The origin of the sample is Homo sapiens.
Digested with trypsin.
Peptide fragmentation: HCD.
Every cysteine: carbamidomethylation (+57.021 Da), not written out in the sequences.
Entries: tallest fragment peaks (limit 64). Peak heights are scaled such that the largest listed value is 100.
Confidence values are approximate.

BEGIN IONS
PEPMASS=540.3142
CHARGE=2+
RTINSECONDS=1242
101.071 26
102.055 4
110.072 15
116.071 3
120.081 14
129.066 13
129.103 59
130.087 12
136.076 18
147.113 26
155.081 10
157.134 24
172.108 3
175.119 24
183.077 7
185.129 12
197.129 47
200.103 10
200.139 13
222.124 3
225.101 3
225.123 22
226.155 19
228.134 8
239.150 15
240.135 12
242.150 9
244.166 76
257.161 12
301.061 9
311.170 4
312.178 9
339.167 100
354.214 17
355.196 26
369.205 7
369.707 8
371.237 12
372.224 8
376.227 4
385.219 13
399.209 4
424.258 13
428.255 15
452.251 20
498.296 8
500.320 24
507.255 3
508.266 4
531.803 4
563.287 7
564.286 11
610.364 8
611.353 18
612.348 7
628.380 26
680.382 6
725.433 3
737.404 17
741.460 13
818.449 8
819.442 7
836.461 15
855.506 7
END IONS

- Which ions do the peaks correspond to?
  339.167 [b3+] | 244.166 [y2+] | 129.103 [y1-H2O+] | 197.129 [a2+] | 355.196 [y3-NH3+] | 147.113 [y1+] | 101.071 [immonium Q] | 628.380 [y5+] | 500.320 [y4+] | 225.123 [b2+] | 452.251 [b4+] | 226.155 [y2-H2O+] | 611.353 [y5-NH3+] | 354.214 [y3-H2O+] | 836.461 [b7+] | 428.255 [y7++] | 200.139 [int(IN-CO)] | 385.219 [int(QKQ)] | 741.460 [y6+] | 424.258 [a4+] | 371.237 [y6++] | 257.161 [int(QK)] | 130.087 [y1-NH3+] | 242.150 [y4-NH3++] | 818.449 [b7-H2O+] | 372.224 [y3+] | 228.134 [int(IN)] | 855.506 [y7+] | 563.287 [b5-NH3+] | 819.442 [b7-NH3+] | 311.170 [a3+] | 531.803 [p-NH3++]

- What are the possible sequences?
  (-17.03)-QINLQKQPK (secure)

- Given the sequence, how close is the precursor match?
  The error is +0.3 ppm relative to the theoretical m/z of 540.3140.

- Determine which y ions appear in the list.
  y1, y2, y3, y4, y5, y6 and y7.

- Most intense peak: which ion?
  m/z 339.167 corresponds to b3+, i.e. the first 3 residues (QIN), charge 1+.

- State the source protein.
  Serine/threonine-protein kinase PAK 2 (PAK2, Q13177), residues 279 to 287.